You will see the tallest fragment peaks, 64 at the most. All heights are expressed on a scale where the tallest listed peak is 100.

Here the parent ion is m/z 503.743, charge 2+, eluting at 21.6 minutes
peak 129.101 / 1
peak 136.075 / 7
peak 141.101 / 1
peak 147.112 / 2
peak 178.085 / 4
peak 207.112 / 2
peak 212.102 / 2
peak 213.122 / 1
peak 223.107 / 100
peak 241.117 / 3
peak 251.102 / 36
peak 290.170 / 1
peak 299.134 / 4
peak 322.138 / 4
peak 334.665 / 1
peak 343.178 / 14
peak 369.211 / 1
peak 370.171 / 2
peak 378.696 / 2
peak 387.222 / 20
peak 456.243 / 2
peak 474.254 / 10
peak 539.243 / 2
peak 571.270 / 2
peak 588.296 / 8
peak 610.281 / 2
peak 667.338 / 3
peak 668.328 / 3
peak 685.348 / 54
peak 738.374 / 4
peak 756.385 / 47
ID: SYAPNSPE[Methyl]K (high)
PTMs: methylation on E8
Intensity explained: 98%
Stretches of unproven order: S1-Y2
Fragment ions: y1-18 at 129.101 | imm(Y) at 136.075 | y1 at 147.112 | internal PN at 212.102 | internal PE[Methyl]-28 at 213.122 | a2 at 223.107 | internal PE[Methyl] at 241.117 | b2 at 251.102 | y2 at 290.170 | internal PNS at 299.134 | b3 at 322.138 | y6-17^2 at 334.665 | y6^2 at 343.178 | y3-18 at 369.211 | internal APNS at 370.171 | y7^2 at 378.696 | y3 at 387.222 | y4-18 at 456.243 | y4 at 474.254 | internal PNSPE[Methyl] at 539.243 | y5-17 at 571.270 | y5 at 588.296 | y6-18 at 667.338 | y6-17 at 668.328 | y6 at 685.348 | y7-18 at 738.374 | y7 at 756.385

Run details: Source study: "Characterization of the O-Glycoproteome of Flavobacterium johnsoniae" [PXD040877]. Source organism: Flavobacterium johnsoniae UW101. Recorded for this sample: strain: UW101; material: soluble fraction; extract: SDS-PAGE gel bands, trypsin digest. The digestion used trypsin. Spectra from Orbitrap Fusion Lumos.